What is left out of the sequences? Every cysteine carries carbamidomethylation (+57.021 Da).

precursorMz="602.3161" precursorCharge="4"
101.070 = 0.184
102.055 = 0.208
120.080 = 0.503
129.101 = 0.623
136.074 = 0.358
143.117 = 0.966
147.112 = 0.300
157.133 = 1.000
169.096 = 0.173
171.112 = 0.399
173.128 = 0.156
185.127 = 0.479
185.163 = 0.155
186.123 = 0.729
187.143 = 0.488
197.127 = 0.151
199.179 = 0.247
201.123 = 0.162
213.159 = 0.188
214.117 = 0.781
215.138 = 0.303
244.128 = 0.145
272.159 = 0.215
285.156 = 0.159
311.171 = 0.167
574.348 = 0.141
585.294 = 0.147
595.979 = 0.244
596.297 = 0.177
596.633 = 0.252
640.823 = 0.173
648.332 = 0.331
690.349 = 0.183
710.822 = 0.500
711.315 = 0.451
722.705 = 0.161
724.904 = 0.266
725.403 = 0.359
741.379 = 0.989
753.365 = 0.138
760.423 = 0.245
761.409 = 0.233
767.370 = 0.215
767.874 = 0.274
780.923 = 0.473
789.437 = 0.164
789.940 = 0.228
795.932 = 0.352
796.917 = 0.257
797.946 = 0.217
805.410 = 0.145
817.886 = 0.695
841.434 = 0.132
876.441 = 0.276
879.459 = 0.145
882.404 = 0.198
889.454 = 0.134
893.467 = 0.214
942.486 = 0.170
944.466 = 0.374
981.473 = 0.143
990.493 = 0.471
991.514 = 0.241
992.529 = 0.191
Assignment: ALGAVDKAATEVCQLFDKNVTR - fairly confident, 90%
PTMs: only the fixed ones | Formula: C103H172N30O34S | Theoretical neutral mass: 2405.2373 Da | Explained intensity: 21% | Bonds covered: 6 of 21 | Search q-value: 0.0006 | Stretches of unproven order: A1-L2, G3-K7, T10-E11, C13-L15, F16-R22
Assigned peaks: imm(Q) = 101.070; imm(E) = 102.055; imm(F) = 120.080; a2 = 157.133; b2 = 185.127; y10(2+) = 640.823; y11(2+) = 690.349; y20(3+) = 741.379; y13(2+) = 805.410; y15(2+) = 876.441; y7 = 879.459

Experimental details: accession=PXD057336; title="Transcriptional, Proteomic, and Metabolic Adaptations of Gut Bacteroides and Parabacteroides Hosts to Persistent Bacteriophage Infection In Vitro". The proteins underwent trypsin digestion. The measurements used Orbitrap Exploris 480 as the mass spectrometer and HCD for fragmentation.